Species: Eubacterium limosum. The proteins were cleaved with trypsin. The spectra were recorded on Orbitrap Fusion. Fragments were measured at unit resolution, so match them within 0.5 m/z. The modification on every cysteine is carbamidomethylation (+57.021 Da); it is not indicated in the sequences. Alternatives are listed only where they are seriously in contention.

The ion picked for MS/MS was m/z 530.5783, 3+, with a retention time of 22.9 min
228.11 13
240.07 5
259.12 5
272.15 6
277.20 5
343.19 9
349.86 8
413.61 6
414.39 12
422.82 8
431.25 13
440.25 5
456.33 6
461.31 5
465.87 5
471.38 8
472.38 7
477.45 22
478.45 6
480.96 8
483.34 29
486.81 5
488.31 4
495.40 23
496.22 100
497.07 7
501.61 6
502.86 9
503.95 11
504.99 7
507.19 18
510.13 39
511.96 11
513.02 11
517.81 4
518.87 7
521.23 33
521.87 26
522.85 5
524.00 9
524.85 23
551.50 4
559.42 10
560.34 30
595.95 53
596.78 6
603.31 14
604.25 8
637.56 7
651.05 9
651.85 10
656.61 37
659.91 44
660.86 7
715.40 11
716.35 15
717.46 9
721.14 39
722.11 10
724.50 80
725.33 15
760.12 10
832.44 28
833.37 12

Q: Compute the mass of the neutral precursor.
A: It is 1588.713 Da, since (m/z − 1.00728) × 3 gives that value.

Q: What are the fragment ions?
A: 272.15 b3+, 349.86 y6++, 431.25 y7++, 471.38 b5+, 483.34 y12+++, 496.22 y8++, 507.19 y13+++, 524.85 parent-H2O+++, 560.34 y9++, 595.95 y10++, 659.91 y11++, 724.50 y12++, 760.12 y13++

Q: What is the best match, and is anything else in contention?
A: AAEQAEEYGHSLER, firm